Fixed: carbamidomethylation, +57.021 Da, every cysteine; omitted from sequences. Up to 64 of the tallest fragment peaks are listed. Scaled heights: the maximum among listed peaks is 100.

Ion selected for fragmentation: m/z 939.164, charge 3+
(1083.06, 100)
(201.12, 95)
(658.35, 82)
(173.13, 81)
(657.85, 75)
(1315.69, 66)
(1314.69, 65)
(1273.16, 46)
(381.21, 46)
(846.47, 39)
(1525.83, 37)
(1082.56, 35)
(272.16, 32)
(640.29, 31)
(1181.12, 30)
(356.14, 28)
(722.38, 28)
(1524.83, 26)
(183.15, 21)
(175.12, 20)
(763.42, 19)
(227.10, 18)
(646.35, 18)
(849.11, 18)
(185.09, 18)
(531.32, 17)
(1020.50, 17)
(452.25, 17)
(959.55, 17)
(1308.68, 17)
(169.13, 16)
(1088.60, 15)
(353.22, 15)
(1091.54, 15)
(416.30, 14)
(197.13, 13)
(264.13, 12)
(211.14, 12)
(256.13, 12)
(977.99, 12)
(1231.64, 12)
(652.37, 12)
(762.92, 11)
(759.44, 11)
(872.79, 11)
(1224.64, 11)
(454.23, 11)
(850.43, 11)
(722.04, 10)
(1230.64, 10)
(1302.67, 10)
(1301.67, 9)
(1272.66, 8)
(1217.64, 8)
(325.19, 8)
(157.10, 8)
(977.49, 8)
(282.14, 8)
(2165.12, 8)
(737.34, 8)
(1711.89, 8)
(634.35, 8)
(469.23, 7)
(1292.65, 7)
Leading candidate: TVAPSPVPINEGEPLPEELSIDDIKR [secure, 99%]
PTMs: none
Elemental formula: C124H203N31O43
Share of listed intensity explained: 73%
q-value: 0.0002
From protein: NADH:flavin oxidoreductase/12-oxophytodienoate reductase (A0A0F7SNM4)
Protein's organism: Phaffia rhodozyma
Stretches of unproven order: T1-V2, P4-V7, P8-I9, N10-E13, P14-L15, I24-K25
Annotated peaks: 157.10 (int(PS-CO)) | 169.13 (int(PV-CO)) | 173.13 (a(2)) | 175.12 (y(1)) | 183.15 (int(PI-CO)) | 185.09 (int(PS)) | 197.13 (int(PV)) | 201.12 (b(2)) | 211.14 (int(PI)) | 227.10 (int(EP)) | 256.13 (int(APS)) | 264.13 (int(PSP-H2O)) | 272.16 (b(3)) | 282.14 (int(PSP)) | 325.19 (int(PIN)) | 356.14 (int(PEE)) | 381.21 (int(PSPV)) | 416.30 (y(3)) | 454.23 (int(PINE)) | 469.23 (int(LPEE)) | 531.32 (y(4)) | 634.35 (b(7)-H2O) | 640.29 (int(PINEGE)) | 646.35 (y(5)) | 652.37 (b(7)) | 657.85 (y(11)^2) | 658.35 (y(11)^2 iso1) | 759.44 (y(6)) | 762.92 (y(13)^2) | 763.42 (y(13)^2 iso1) | 846.47 (y(7)) | 959.55 (y(8)) | 977.49 (y(17)^2) | 977.99 (y(17)^2 iso1) | 1082.56 (y(19)^2) | 1088.60 (y(9)) | 1217.64 (y(10)) | 1272.66 (y(23)^2) | 1314.69 (y(11)) | 1315.69 (y(11) iso1) | 1524.83 (y(13)) | 1525.83 (y(13) iso1)

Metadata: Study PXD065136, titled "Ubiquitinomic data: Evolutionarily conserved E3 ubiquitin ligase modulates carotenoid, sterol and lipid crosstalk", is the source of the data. The sample analysed here came from Phaffia rhodozyma. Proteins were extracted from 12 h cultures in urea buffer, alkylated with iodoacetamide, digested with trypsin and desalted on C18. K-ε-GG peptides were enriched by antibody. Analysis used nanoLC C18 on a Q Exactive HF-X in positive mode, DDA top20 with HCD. Recorded for this sample: strain: CBS 6938; material: cells; time: 12 h culture; extract: K-ε-GG ubiquitin remnant peptide enrichment. The proteins underwent trypsin digestion. Mass spectrometer Q Exactive HF-X, fragmentation HCD.